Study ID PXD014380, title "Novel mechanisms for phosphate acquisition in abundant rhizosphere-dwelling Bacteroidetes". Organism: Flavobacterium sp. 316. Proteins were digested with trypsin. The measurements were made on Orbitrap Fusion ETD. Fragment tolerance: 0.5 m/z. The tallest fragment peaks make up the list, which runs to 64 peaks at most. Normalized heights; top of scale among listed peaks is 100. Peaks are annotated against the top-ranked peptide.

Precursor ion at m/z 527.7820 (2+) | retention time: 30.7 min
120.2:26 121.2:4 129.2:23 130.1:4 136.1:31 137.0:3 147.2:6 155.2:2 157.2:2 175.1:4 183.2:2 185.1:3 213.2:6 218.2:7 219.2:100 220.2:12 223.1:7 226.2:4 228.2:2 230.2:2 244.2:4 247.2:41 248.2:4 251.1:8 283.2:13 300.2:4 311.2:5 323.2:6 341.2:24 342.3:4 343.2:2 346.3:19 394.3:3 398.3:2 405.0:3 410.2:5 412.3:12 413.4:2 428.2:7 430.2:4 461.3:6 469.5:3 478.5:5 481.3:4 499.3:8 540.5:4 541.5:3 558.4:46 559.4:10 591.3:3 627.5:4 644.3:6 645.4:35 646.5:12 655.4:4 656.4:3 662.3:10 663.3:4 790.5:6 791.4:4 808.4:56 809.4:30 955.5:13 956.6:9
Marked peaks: y1 +K at 147.2 | y2 +A at 218.2 | y3 +K at 346.3 | y4 +D at 461.3 | y5 +P at 558.4 | y6 +S at 645.4 | y6^2+ at 323.2 | y7 +Y at 808.4 | y8 +F at 955.5 | b2 +VF at 247.2 | b3 +Y at 410.2 | y1-18 at 129.2 | y7-18 at 790.5 | a2 at 219.2 | F immonium at 120.2 | Y immonium at 136.1 | y5 iso1 at 559.4 | y6 iso1 at 646.5 | y7 iso1 at 809.4 | y8 iso1 at 956.6
Possible identities: {"VFYSPDKAK": "99%"}
PTMs: none
Elemental formula: C50H75N11O14
Error: -0.0 ppm
Matched intensity: 68%
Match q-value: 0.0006
Residues the ladder does not order: none